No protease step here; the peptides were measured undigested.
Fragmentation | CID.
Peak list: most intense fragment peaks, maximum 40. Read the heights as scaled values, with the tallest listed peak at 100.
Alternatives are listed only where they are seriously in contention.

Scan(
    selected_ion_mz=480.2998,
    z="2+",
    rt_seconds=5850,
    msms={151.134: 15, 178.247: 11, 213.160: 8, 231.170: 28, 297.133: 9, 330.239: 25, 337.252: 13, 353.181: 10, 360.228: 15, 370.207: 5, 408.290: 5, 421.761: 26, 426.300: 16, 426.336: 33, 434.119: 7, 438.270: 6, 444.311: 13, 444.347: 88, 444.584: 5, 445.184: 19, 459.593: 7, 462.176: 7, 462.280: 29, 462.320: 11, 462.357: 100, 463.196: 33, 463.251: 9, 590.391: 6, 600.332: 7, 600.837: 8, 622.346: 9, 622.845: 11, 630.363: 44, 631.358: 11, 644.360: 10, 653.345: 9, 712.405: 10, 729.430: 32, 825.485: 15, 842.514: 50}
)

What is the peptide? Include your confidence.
{"ALANLFVIV": "98%"}

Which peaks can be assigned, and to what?
* 231.170 = y2
* 330.239 = y3
* 590.391 = y5
* 370.207 = b4
* 630.363 = b6
* 729.430 = b7
* 842.514 = b8
* 213.160 = y2-H2O
* 353.181 = b4-NH3
* 712.405 = b7-NH3
* 825.485 = b8-NH3
* 360.228 = internal LFV

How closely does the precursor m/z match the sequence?
The error is -0.1 ppm, given a calculated m/z of 480.2999.

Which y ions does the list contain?
y2, y3 and y5.